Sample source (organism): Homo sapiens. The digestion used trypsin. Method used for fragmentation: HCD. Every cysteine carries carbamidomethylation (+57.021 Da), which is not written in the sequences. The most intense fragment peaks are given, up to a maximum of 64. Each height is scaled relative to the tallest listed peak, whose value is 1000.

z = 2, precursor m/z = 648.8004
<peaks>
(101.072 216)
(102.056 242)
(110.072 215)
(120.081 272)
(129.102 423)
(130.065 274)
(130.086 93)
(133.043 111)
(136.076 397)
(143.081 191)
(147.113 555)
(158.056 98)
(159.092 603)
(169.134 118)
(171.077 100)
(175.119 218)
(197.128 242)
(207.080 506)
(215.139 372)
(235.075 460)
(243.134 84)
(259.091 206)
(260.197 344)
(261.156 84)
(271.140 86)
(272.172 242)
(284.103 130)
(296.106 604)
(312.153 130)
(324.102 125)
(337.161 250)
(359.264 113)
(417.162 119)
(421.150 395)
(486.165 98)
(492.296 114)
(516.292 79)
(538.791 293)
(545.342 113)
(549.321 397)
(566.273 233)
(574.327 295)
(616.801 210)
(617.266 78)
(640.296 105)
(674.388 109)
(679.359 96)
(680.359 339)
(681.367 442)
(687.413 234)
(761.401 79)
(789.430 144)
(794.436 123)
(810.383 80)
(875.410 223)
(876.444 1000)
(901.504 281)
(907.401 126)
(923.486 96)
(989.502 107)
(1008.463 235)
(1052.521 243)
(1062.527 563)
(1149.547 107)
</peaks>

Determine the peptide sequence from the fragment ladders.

The neutral mass of the precursor (m/z 648.8004, 2+) is 1295.586 Da.

y ions in order from the C-terminus, measured from water plus a proton (19.018):
y1 147.113: +128.095 = K
y2 260.197: +113.084 = L/I
y3 359.264: +99.067 = V
y4 545.342: +186.078 = W
y5 674.388: +129.046 = E
y7 876.444: +202.056 = possibly D + S
y8 1062.527: +186.083 = W
y9 1149.547: +87.020 = S
Gap between the last y ion and the whole peptide (MH+): 147.05 = M(+15.99)

The b series is read from the N-terminus and starts from a proton (1.007):
b2 235.075: +234.068 = possibly M(+15.99) + S
b3 421.150: +186.075 = W

Putting the steps together: M(ox)SW[202.056]EWVLK. This is not a full sequence. Leu and Ile weigh the same, so both are written L.

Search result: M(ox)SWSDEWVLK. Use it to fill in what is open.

- SD: calculated 202.059, observed 202.056
Its calculated mass is 1295.586 Da, and the precursor gives 1295.586.

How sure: 0.99
Interpreted peaks: 147.113: y1 | 260.197: y2 | 359.264: y3 | 545.342: y4 | 674.388: y5 | 876.444: y7 | 1062.527: y8 | 1149.547: y9 | 235.075: b2 | 421.150: b3 | 129.102: y1-H2O | 130.086: y1-NH3 | 566.273: y9-H2O²⁺ | 171.077: b2-CH4SO | 207.080: a2 | 616.801: prec-CH4SO²⁺ | 640.296: prec-NH3²⁺ | 102.056: imm(E) | 159.092: imm(W)